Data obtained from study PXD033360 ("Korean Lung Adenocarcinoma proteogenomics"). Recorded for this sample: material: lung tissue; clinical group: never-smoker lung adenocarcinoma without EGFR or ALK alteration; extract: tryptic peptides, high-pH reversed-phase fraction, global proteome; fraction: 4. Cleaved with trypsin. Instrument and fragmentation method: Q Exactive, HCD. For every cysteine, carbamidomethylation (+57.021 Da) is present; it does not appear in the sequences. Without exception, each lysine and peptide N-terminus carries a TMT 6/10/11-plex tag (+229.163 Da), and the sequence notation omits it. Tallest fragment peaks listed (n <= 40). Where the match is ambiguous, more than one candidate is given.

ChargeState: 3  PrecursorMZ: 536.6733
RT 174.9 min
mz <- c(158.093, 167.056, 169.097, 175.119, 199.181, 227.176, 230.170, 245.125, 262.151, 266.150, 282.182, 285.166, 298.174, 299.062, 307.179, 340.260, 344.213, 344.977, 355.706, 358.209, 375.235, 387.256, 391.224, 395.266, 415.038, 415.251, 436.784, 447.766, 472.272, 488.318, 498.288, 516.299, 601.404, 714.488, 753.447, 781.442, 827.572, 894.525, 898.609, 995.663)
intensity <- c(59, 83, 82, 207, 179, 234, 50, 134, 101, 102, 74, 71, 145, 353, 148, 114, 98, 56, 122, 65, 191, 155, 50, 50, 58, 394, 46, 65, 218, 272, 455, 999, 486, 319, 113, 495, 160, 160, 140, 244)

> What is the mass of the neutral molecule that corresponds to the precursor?
1606.998 Da, where the mass equals 3 times (m/z − 1.00728).

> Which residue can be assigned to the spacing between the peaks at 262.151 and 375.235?
The distance between the peaks is 113.084, which fits the residue mass of leucine or isoleucine (L/I), 113.084.

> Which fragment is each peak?
175.119 y1, 262.151 y2, 375.235 y3, 488.318 y4, 601.404 y5, 714.488 y6, 827.572 y7, 898.609 y8, 995.663 y9, 344.213 b2, 415.251 b3, 516.299 b4, 781.442 b7, 894.525 b8, 158.093 y1-NH3, 245.125 y2-NH3, 358.209 y3-NH3, 498.288 b4-H2O, 387.256 a3, 753.447 a7, 169.097 internal-PA, 199.181 internal-LL-CO, 227.176 internal-LL, 266.150 internal-PPA, 282.182 internal-PAL, 340.260 internal-LLL, 395.266 internal-PALL, 230.170 whole tag

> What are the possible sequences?
GGATPPALLLLLSR, 99%

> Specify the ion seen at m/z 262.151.
The ion y2 accounts for m/z 262.151: the last 2 residues (SR), charge 1+.

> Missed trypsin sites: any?
None were missed.